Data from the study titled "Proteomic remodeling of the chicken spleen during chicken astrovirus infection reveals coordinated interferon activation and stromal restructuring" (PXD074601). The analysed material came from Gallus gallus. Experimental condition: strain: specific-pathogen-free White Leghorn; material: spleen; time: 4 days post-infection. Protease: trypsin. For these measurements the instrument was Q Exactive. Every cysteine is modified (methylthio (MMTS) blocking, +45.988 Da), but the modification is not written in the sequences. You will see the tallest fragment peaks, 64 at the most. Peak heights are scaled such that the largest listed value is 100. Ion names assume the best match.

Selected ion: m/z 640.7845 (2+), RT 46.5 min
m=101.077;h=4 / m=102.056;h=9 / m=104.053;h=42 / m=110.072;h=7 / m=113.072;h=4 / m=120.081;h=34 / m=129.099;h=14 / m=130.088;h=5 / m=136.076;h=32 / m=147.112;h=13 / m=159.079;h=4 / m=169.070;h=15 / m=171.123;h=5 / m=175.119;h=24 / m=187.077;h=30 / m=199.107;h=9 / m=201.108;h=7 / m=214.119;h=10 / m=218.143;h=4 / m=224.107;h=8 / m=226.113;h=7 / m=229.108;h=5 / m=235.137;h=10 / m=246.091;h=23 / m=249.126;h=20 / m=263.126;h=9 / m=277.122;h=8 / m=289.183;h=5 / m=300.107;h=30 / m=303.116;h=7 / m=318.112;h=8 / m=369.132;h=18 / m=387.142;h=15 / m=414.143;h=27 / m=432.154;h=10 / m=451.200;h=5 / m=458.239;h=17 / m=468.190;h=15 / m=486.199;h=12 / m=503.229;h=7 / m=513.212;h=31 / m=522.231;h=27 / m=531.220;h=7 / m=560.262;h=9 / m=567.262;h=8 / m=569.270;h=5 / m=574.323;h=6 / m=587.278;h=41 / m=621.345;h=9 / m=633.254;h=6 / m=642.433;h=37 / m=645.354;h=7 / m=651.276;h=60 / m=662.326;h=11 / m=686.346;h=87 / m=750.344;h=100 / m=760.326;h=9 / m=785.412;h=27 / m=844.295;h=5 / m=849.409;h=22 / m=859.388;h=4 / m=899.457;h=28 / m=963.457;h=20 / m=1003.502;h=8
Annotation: 175.119 -> y1 | 451.200 -> y3 | 522.231 -> y4 | 651.276 -> y5 | 750.344 -> y6 | 849.409 -> y7 | 963.457 -> y8 | 318.112 -> b3 | 432.154 -> b4 | 531.220 -> b5 | 458.239 -> y4-64 | 587.278 -> y5-64 | 686.346 -> y6-64 | 785.412 -> y7-64 | 899.457 -> y8-64 | 567.262 -> y10-18^2 | 414.143 -> b4-18 | 513.212 -> b5-18 | 102.056 -> a1 | 159.079 -> a2 | 503.229 -> a5 | 104.053 -> Imm-M
Peptide: EGMNVVEAM[+15.9949]ER
Match probability: 99%
PTMs: oxidation on M9; Chemical formula: C50H85N15O20S2; Monoisotopic mass: 1279.5537 Da; Error: +0.6 ppm; Cleavages seen: 7 of 10; Order not shown by the fragments: E1-M3, M9-E10